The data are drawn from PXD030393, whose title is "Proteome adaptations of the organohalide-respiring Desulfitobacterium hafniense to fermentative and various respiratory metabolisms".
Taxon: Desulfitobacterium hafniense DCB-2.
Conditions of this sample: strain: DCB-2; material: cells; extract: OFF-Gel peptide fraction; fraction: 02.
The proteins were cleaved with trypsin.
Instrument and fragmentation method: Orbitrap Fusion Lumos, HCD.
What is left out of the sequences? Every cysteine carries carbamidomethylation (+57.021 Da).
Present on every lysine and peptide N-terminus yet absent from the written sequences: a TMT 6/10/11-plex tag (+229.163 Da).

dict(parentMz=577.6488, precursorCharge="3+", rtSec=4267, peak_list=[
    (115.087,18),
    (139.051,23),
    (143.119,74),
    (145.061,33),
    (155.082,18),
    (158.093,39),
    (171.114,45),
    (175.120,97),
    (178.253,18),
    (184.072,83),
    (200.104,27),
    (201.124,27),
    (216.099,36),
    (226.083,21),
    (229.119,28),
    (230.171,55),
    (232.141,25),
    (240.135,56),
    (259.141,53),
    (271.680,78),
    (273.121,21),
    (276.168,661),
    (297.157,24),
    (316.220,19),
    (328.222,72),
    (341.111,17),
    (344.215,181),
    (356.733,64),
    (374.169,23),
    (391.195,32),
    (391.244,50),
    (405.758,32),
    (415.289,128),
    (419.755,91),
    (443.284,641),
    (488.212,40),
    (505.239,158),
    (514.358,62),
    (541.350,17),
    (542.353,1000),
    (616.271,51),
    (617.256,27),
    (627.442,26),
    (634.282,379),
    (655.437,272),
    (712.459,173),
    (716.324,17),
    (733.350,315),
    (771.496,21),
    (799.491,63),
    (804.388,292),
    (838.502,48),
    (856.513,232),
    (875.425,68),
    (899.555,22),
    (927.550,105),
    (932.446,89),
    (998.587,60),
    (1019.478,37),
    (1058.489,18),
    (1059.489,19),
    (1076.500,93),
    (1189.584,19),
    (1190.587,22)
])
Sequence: NVVIGSGAAVENDTR (99%)
Precursor error: +4.8 ppm
Share of listed intensity explained: 89%
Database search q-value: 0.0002
Source protein: UDP-3-O-(3-hydroxymyristoyl)-like protein (Dhaf_4502, B8FWK5)
Protein's organism: Desulfitobacterium hafniense
Ions assigned: y1 175.120 | y2 276.168 | y3 391.195 | y4 505.239 | y5 634.282 | y6 733.350 | y7 804.388 | y8 875.425 | y9 932.446 | y10 1019.478 | y11 1076.500 | y12 1189.584 | b1 344.215 | b2 443.284 | b3 542.353 | b4 655.437 | b5 712.459 | b6 799.491 | b7 856.513 | b8 927.550 | b9 998.587 | y1-NH3 158.093 | y2-NH3 259.141 | y3-NH3 374.169 | y4-NH3 488.212 | y5-H2O 616.271 | y5-NH3 617.256 | y6-NH3 716.324 | y11-H2O 1058.489 | b7-H2O 838.502 | a1 316.220 | a2 415.289 | a3 514.358 | a4 627.442 | a6 771.496 | a8 899.555 | IG-CO internal 143.119 | GS internal 145.061 | IG internal 171.114 | GAA internal 200.104 | VE-CO internal 201.124 | SGA internal 216.099 | VE internal 229.119 | GSGA internal 273.121 | intact tag 230.171 | y11-H2O M+1 1059.489 | y12 M+1 1190.587